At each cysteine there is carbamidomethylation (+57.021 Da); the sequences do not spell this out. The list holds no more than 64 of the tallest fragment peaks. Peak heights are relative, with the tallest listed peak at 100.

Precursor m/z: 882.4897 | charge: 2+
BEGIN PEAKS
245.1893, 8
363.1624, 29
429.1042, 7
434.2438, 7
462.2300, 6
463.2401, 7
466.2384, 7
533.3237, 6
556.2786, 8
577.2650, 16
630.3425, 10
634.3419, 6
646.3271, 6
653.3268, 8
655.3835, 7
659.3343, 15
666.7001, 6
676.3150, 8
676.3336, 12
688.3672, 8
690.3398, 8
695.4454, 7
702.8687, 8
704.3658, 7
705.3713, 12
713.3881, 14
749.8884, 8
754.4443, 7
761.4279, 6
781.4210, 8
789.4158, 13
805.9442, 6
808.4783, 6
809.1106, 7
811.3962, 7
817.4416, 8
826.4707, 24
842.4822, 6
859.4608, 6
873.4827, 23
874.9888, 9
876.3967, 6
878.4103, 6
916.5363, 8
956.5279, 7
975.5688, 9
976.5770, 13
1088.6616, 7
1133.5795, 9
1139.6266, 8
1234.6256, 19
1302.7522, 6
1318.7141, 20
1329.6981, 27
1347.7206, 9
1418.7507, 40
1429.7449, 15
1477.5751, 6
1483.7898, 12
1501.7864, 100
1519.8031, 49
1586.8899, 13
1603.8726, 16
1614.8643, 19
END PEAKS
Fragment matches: y2+ 245.1893; y9+ 975.5688; y10+ 1088.6616; y12+ 1302.7522; b3+ 363.1624; b4+ 462.2300; b5+ 577.2650; b6+ 676.3336; b7+ 789.4158; b10+ 1133.5795; b11+ 1234.6256; b12+ 1347.7206; b13+ 1418.7507; b14+ 1519.8031; b12-H2O+ 1329.6981; b14-H2O+ 1501.7864; b15-H2O+ 1614.8643; a4+ 434.2438; prec-H2O++ 873.4827
Shortlist:
- YAQVDVIKSETIATLL	very high
Mods: none; Calculated monoisotopic mass: 1762.9717 Da; Share of listed intensity explained: 50%; Bonds covered: 10 of 15; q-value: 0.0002; Protein match: Polyribonucleotide nucleotidyltransferase (pnp, Q8X9M3); Location: 267-282; Observed mass: 1762.965 Da; Order not fixed by the main ion series: Y1-Q3, K8-E10

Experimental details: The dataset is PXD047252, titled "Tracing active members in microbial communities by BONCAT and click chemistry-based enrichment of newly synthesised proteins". Species in the dataset: Saccharomyces cerevisiae and Escherichia coli str. K-12 substr. W3110. The study develops a workflow to enrich newly synthesised proteins labelled by BONCAT (azidohomoalanine) using click chemistry and streptavidin affinity capture for metaproteomics. It was tested on a mixture of AHA-labelled E. coli shifted from glucose to lactose and unlabelled yeast. It was then applied to a laboratory biogas reactor community shifted from glucose to ethanol. Ball-mill lysis, acetone or methanol/chloroform protein extraction, click-chemistry biotin tagging, enrichment on amino acid-blocked streptavidin beads with DTT elution, FASP tryptic digestion; nanoLC timsTOF Pro in PASEF mode. Digestion was done with trypsin. The data come from Bruker Daltonics timsTOF series.